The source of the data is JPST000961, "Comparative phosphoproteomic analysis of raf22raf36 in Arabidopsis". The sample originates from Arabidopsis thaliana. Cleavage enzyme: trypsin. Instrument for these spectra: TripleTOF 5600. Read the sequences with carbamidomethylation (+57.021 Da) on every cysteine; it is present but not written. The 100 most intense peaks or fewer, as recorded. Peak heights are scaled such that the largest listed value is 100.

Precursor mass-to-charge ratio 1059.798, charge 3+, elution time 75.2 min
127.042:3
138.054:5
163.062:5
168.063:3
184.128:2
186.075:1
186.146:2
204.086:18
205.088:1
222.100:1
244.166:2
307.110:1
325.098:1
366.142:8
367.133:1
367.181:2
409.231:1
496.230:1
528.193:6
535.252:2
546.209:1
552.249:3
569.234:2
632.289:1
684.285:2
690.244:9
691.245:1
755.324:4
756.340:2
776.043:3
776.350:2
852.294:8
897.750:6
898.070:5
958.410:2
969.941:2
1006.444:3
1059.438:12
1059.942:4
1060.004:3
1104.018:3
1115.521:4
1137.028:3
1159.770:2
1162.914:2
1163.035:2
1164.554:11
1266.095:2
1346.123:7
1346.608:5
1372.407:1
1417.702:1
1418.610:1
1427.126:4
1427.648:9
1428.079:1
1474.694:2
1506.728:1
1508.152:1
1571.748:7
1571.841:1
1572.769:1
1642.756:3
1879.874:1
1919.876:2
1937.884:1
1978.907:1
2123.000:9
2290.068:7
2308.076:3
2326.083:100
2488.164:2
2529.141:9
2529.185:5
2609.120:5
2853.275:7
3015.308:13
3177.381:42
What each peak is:
| m/z | ion |
|---|---|
| 138.054 | HexNAc fragment |
| 168.063 | HexNAc-2H2O |
| 186.075 | HexNAc-H2O |
| 204.086 | HexNAc |
| 205.088 | HexNAc M+1 |
| 244.166 | y2 |
| 366.142 | HexHexNAc |
| 367.181 | y5++ |
| 528.193 | Hex2HexNAc |
| 552.249 | b6 |
| 632.289 | b7-NH3 |
| 776.043 | Y1+++ |
| 897.750 | Y3+++ |
| 1346.123 | Y3++ |
| 1417.702 | y12 |
| 1427.126 | Y4++ |
| 1474.694 | y13 |
| 1508.152 | Y5++ |
| 1571.748 | y14 |
| 1879.874 | b18 |
| 1919.876 | y18-H2O |
| 1937.884 | y18 |
| 2123.000 | Y0 |
| 2326.083 | Y1 |
| 2529.141 | Y2 |
| 2853.275 | Y4 |
| 3015.308 | Y5 |
| 3177.381 | precursor |
Top hit: N[+1054.3700]ATGHAPGPPFNAASYYYPK, strong, 90%
Modified residues: an N-glycan of composition HexNAc2Hex4 on N1; Theoretical neutral mass: 3176.3609 Da; Observed mass: 3176.372 Da; Order taken from the database: N1-A2, T3-A6, P9-S15, P19-K20